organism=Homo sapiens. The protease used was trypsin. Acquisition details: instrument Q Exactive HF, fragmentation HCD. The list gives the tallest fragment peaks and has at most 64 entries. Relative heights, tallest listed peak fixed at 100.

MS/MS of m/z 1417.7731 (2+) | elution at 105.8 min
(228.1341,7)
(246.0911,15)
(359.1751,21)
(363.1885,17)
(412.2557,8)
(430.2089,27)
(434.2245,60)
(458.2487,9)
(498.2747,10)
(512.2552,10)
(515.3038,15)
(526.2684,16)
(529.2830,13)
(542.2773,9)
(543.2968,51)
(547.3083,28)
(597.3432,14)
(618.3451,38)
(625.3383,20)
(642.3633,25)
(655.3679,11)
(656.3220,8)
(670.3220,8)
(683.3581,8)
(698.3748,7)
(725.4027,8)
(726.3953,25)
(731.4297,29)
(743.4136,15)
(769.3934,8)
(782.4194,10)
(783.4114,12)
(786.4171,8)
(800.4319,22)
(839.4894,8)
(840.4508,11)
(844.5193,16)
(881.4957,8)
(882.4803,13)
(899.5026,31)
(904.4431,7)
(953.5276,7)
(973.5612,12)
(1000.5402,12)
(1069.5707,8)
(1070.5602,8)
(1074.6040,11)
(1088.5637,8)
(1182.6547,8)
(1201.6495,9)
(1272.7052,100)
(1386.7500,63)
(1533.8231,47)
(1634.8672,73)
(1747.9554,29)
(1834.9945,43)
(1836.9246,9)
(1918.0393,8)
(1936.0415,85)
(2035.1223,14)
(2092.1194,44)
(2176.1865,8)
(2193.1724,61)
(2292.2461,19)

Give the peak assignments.
1272.71 y12 | 1936.04 y18 | 1634.87 y15 | 1386.75 y13 | 2193.17 y21 | 434.22 y4 | 543.30 b5 | 1533.82 y14 | 2092.12 y20 | 1834.99 y17 | 618.35 y6 | 899.50 b9 | 1747.96 y16 | 731.43 y7 | 547.31 y5 | 430.21 b4 | 642.36 b6 | 726.40 b7-NH3 | 800.43 b8 | 359.18 int IMN | 625.34 b6-NH3 | 2292.25 y22 | 363.19 y3 | 526.27 b5-NH3 | 844.52 y8 | 743.41 b7 | 246.09 int MN | 515.30 a5 | 2035.12 y19 | 882.48 b9-NH3 | 1000.54 b10 | 783.41 b8-NH3 | 973.56 y9 | 655.37 int PTTEIL | 1074.60 y10 | 782.42 b8-H2O | 1070.56 b11-NH3 | 1069.57 b11-H2O | 1088.56 y21-NH3++ | 725.40 b7-H2O | 1182.65 b12-H2O | 881.50 b9-H2O | 1918.04 y18-H2O | 228.13 int NL

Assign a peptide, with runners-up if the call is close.
1. AIMNLVTGVTSLTFNPTTEILAIASEK (prob. 99%)

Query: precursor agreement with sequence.
That is an error of +6.0 ppm, since the calculated m/z is 1417.7646.